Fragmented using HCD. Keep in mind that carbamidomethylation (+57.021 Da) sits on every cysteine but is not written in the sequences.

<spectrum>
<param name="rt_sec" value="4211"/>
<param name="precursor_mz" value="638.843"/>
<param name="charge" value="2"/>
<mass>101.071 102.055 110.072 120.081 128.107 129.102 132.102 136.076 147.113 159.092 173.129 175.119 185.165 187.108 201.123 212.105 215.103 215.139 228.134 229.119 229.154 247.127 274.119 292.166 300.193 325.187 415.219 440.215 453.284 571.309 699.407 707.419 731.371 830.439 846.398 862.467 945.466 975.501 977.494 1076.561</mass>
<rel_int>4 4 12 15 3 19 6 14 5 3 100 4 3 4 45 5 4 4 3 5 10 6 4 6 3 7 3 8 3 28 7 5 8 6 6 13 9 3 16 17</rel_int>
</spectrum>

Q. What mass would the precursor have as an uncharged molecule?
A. 1275.671 Da, from (m/z − 1.00728) × 2.

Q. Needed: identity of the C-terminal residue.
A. Leucine or isoleucine [L/I].

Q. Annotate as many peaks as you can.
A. 173.129 [a2]; 201.123 [b2]; 571.309 [y5]; 1076.561 [y9]; 977.494 [y8]; 136.076 [imm(Y)]; 862.467 [y7]; 440.215 [PNLD internal]; 699.407 [y6]; 325.187 [PNL internal]; 132.102 [y1]; 247.127 [y2]; 292.166 [YK internal]; 229.119 [y2-H2O]; 212.105 [PN internal]; 215.103 [VD internal]; 187.108 [VD-CO internal]; 228.134 [NL internal]; 300.193 [b3]; 453.284 [KPNL internal]; 415.219 [b4]

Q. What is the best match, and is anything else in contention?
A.
1. SIVDYKPNLDL (0.99)

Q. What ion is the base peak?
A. mz=173.129; ion=a2; description=the first 2 residues (SI), charge 1+, minus CO